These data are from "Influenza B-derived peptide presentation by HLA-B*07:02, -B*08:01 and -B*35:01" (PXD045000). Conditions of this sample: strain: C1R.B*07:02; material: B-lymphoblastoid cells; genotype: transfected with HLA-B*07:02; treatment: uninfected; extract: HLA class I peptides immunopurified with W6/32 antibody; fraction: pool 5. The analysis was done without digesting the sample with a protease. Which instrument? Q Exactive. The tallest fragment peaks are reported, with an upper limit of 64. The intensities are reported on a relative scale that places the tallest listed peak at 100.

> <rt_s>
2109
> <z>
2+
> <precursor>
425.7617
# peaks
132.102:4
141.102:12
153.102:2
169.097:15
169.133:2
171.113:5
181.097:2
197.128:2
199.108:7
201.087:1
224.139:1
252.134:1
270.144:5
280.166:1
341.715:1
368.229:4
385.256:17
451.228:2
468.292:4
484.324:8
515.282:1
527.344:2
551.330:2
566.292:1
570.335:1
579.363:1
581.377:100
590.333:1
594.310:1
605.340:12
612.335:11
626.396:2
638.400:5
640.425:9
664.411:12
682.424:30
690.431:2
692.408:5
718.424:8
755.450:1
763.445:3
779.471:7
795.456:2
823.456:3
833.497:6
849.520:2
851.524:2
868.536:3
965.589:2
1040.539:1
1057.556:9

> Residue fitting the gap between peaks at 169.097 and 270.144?
A residue mass of 101.048, that of threonine (T), matches the observed gap of 101.047.

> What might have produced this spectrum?
APTPVPRL
Probability correct: 0.99
Lower-ranked matches: none

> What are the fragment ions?
y5 at 581.377 | y6 at 682.424 | y3 at 385.256 | b2 at 169.097 | y6-H2O at 664.411 | a2 at 141.102 | y4 at 484.324 | y7 at 779.471 | int(PT) at 199.108 | b3 at 270.144 | int(PT-CO) at 171.113 | y3-NH3 at 368.229 | y1 at 132.102 | int(PT-H2O) at 181.097 | int(PV) at 197.128 | int(PV-CO) at 169.133 | y6^2 at 341.715 | b3-H2O at 252.134

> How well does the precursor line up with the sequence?
By calculation the m/z is 425.7609, which means an error of +1.9 ppm.

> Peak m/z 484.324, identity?
The peak at m/z 484.324 comes from y4, that is, the last 4 residues (VPRL), charge 1+.

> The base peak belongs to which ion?
For m/z 581.377, the assignment is y5: the last 5 residues (PVPRL), charge 1+.